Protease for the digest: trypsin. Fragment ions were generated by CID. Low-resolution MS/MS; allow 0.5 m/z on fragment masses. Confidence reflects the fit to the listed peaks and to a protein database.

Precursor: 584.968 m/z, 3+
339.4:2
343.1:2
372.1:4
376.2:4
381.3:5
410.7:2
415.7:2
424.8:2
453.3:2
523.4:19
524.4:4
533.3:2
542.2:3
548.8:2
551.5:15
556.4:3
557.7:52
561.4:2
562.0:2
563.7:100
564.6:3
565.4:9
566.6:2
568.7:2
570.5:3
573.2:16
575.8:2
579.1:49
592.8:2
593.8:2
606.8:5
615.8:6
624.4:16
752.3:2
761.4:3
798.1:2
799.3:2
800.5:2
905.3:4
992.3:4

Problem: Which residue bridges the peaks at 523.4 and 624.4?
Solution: A residue mass of 101.0, that of threonine (T), matches the observed gap of 101.0.

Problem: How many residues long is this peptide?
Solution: A total of 11 residues.

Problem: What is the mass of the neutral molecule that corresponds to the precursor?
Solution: 1751.882 Da, calculated as (m/z − 1.00728) × 3.

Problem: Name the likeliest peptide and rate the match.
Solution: [TMT6plex]-HM[Oxidation]NGYGSHTFK[TMT6plex]
Match confidence: 99%
Not ruled out: nothing close

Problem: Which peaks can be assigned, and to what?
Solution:
  376.2 y1
  523.4 y2
  624.4 y3
  761.4 y4
  381.3 y4++
  563.7 y8++
  992.3 b7
  565.4 b8++
  615.8 b9++
  556.4 b8-H2O++
  606.8 b9-H2O++
  579.1 p-H2O+++
  524.4 y2 isotope

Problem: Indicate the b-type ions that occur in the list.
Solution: b7, b8 and b9.

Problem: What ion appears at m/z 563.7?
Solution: The identity of the m/z 563.7 peak is y8++: the last 8 residues (GYGSHTFK), charge 2+.

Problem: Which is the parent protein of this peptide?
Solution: Catalase (CAT, P04040, Homo sapiens), residues 211 to 221 (not unique: other genes encoding it, 2).